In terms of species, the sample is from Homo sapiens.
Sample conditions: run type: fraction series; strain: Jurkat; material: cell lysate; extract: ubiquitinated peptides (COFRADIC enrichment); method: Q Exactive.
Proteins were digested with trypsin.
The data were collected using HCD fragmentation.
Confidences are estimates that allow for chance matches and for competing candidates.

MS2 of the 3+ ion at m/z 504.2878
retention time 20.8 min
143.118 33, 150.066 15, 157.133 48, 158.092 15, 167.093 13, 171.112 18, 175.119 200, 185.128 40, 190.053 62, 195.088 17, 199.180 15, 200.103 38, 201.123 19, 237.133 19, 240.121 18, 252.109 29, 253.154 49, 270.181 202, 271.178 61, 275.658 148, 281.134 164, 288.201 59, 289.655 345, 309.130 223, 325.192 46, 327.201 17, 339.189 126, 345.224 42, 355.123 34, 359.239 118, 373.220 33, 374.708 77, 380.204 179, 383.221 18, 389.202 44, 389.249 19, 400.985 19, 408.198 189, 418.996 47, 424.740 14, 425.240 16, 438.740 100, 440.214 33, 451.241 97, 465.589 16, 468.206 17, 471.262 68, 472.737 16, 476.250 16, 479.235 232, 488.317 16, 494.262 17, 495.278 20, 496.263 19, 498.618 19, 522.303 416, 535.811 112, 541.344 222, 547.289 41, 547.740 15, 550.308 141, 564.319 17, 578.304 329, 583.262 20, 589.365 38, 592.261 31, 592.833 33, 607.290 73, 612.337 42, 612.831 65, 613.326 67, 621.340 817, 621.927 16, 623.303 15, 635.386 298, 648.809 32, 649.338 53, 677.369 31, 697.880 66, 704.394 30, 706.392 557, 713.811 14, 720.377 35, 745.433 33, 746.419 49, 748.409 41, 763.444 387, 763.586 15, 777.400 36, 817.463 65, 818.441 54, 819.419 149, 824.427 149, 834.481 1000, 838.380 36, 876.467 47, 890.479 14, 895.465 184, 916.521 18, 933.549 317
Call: (+42.01)-VKGGGHVAQIYAIR
Conf.: 0.98
Mods: acetylation on the N-terminus; Chemical formula: C68H111N21O18; Theoretical neutral mass: 1509.8416 Da; Mass error: -0.0 ppm; Protein match: Small ribosomal subunit protein uS9 (RPS16, P62249); Residues: 72-85; Taxon: Homo sapiens; Measured neutral mass: 1509.842 Da
Identified fragments: 143.12 (internal-VA-28), 157.13 (internal-AI-28), 158.09 (y1-17), 167.09 (internal-GH-28), 171.11 (internal-VA), 175.12 (y1), 185.13 (internal-AI), 195.09 (internal-GH), 200.10 (internal-AQ), 237.13 (internal-HV), 252.11 (internal-GGH), 253.15 (b2-17), 270.18 (b2), 271.18 (y2-17), 288.20 (y2), 289.66 (b6(2+)), 309.13 (internal-GGGH), 327.20 (b3), 339.19 (b7(2+)), 359.24 (y3), 374.71 (b8(2+)), 438.74 (b9(2+)), 476.25 (internal-AQIY), 495.28 (b10(2+)), 522.30 (y4), 535.81 (y9(2+)), 550.31 (a6), 564.32 (y10(2+)), 578.30 (b6), 592.83 (y11(2+)), 612.83 (y12-17(2+)), 621.34 (y12(2+)), 635.39 (y5), 677.37 (b7), 746.42 (y6-17), 748.41 (b8), 763.44 (y6), 817.46 (y7-17), 834.48 (y7), 876.47 (b9), 916.52 (y8-17), 933.55 (y8)